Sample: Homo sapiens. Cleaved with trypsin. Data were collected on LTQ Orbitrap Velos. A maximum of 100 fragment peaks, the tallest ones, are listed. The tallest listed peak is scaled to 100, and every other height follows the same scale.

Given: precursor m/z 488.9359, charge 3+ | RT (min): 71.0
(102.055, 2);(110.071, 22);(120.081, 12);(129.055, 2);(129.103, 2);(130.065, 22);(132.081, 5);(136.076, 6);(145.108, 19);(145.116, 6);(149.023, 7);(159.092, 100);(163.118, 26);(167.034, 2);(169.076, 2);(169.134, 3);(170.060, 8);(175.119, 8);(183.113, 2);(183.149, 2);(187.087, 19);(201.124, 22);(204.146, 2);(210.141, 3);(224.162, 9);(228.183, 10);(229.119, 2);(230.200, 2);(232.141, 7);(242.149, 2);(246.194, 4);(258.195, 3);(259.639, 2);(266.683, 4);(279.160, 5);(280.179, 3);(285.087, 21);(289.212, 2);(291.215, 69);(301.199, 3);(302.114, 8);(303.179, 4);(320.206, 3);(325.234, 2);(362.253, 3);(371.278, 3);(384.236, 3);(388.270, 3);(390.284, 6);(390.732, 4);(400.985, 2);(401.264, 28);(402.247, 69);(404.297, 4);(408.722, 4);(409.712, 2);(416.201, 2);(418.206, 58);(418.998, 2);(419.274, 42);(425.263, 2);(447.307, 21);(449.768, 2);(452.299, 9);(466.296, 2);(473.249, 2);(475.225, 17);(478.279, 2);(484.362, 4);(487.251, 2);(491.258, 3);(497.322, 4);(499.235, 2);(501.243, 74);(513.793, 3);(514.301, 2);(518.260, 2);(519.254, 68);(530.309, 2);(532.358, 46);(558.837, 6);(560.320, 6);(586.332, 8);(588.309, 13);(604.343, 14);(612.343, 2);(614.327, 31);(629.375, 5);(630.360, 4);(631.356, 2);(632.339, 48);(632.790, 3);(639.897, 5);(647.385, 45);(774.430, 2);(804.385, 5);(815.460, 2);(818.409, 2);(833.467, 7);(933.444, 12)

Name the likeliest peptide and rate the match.
  (itraq4)-SADTLWDIQK(itraq4) (almost certain)

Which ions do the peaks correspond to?
W immonium 159.092
int(DI-CO) 201.124
a(1) 204.146
y(2)^2 210.141
int(DI) 229.119
b(1) 232.141
int(IQ) 242.149
y(3)^2 266.683
y(1) 291.215
int(WD) 302.114
b(2) 303.179
y(2)-H2O 401.264
y(2)-NH3 402.247
y(5)-NH3^2 408.722
b(3) 418.206
y(2) 419.274
a(4) 491.258
b(4)-H2O 501.243
b(4) 519.254
y(3) 532.358
a(5) 604.343
b(5)-H2O 614.327
y(4)-H2O 629.375
y(4)-NH3 630.360
b(5) 632.339
y(4) 647.385
y(5)-H2O 815.460
y(5) 833.467
b(7) 933.444

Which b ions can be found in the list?
b1, b2, b3, b4, b5 and b7.

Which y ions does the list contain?
y1, y2, y3, y4 and y5.

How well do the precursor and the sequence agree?
-0.3 ppm, based on a calculated m/z of 488.9361.

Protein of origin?
L-lactate dehydrogenase B chain (LDHB, P07195), residues 320 to 329.